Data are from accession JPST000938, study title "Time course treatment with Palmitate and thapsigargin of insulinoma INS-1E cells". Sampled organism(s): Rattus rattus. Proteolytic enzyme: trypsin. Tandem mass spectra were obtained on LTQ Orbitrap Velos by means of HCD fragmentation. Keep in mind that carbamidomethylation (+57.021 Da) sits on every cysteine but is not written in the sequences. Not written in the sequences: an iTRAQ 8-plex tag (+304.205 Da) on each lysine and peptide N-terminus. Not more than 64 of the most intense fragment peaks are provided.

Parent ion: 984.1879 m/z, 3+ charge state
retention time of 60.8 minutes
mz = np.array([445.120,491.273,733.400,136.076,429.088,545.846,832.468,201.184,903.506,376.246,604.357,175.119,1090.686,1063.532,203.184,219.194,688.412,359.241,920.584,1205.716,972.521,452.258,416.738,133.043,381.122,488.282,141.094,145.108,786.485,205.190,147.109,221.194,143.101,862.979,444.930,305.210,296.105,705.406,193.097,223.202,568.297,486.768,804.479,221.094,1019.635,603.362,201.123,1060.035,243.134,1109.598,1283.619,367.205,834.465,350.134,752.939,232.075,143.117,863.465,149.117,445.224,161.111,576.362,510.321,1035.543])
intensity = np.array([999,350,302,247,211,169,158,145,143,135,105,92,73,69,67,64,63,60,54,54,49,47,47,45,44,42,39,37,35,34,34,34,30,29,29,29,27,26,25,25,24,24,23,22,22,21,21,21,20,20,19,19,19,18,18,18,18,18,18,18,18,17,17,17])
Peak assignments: 175.119 [y1 +R]; 359.241 [y3 +AL]; 488.282 [y4 +E]; 920.584 [y5 +K]; 1019.635 [y6 +V]; 510.321 [y6++]; 1090.686 [y7 +A]; 545.846 [y7++]; 1205.716 [y8 +D]; 603.362 [y8++]; 688.412 [y10++ +GI]; 752.939 [y11++ +E]; 834.465 [y12++ +Y]; 862.979 [y13++ +G]; 1060.035 [y16++ +ACY]; 1109.598 [y17++ +V]; 376.246 [b1 +A]; 491.273 [b2 +D]; 604.357 [b3 +I]; 733.400 [b4 +E]; 832.468 [b5 +V]; 903.506 [b6 +A]; 1063.532 [b7 +C]; 1283.619 [b9 +YG]; 576.362 [a3]; 705.406 [a4]; 804.479 [a5]; 1035.543 [a7]; 193.097 [internal YG-CO]; 221.094 [internal YG]; 232.075 [internal AC]; 243.134 [internal IE]; 350.134 [internal GYE]; 381.122 [internal CYG]; 133.043 [immonium C(cam)]; 136.076 [immonium Y]; 305.210 [intact tag]
Proposed peptides:
1. ADIEVACYGYEGIDAVKEALR | secure
Mods: only the fixed ones
Chemical formula: C116[13C]14H208N32[15N]2O41S
Precursor mass error: +1.7 ppm
Explained intensity: 55%
Bonds covered: 18 of 20
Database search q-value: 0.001
Protein match: Eukaryotic translation initiation factor 2 subunit 1 (Eif2s1, P68101)
Observed mass: 2949.542 Da